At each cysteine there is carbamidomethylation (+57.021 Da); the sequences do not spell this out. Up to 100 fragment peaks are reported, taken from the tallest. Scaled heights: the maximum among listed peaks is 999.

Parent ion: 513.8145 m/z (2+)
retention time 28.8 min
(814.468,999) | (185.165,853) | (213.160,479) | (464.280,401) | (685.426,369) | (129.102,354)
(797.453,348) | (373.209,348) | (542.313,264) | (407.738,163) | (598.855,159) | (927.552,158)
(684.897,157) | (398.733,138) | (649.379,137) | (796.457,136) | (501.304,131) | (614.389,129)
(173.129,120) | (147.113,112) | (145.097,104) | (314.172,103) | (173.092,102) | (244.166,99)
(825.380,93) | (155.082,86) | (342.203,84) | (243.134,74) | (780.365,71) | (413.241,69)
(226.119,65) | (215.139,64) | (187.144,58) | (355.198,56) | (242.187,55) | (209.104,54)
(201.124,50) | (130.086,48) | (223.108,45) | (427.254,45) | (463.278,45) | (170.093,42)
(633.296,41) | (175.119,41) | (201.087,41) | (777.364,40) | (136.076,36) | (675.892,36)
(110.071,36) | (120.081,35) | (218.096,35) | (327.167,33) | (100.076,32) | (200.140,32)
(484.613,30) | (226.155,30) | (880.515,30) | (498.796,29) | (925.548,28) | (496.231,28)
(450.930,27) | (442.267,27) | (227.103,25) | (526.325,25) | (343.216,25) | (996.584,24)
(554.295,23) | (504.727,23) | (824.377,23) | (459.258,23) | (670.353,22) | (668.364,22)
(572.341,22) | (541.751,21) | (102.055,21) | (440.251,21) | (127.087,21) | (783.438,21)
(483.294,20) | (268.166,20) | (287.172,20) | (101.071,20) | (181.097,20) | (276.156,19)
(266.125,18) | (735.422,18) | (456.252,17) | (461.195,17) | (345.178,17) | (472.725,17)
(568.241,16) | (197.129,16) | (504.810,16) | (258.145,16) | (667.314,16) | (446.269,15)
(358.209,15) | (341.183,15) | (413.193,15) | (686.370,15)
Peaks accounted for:
* 102.06 = immonium E
* 129.10 = y1-18
* 130.09 = y1-17
* 147.11 = y1
* 185.17 = a2
* 201.09 = internal-EA
* 213.16 = b2
* 215.14 = internal-LE-28
* 226.16 = internal-KP
* 227.10 = internal-PE
* 242.19 = internal-LK
* 243.13 = internal-LE
* 258.15 = y2-18
* 276.16 = y2
* 314.17 = internal-LEA
* 342.20 = b3
* 343.22 = y6^2+
* 355.20 = y3-18
* 373.21 = y3
* 398.73 = y7-18^2+
* 407.74 = y7^2+
* 413.24 = b4
* 427.25 = internal-LEAL
* 442.27 = internal-EALK
* 464.28 = y8^2+
* 483.29 = y4-18
* 501.30 = y4
* 504.81 = precursor-18^2+
* 526.33 = b5
* 614.39 = y5
* 685.43 = y6
* 796.46 = y7-18
* 814.47 = y7
* 880.52 = b8
* 927.55 = y8
Interpretation: VLEALKPEK
Match probability: 0.99
Elemental formula: C47H83N11O14; Error: +2.3 ppm; Species: Cricetulus griseus; Measured neutral mass: 1025.614 Da; Residues the ladder does not order: none
Probable second peptide in the scan: ATATISAKPQITNPK [z=3] - b2 173.09, y2 244.17, b4 345.18, y3 358.21, y4 459.26, y5 572.34, y7 797.45, y8 925.55, y9 996.58

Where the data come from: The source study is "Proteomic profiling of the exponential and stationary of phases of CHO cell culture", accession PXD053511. The specimen is from Cricetulus griseus. Recorded for this sample: strain: CHO-K1GS (non-antibody producing); material: cell pellet; medium: CD FortiCHO with 4 mM L-glutamine; treatment: cycloheximide before harvest; dose: 100 µg/ml for 5 min; time: 96 h (exponential phase). Cleavage enzyme: trypsin. Instrument: Orbitrap Eclipse (fragmentation by HCD).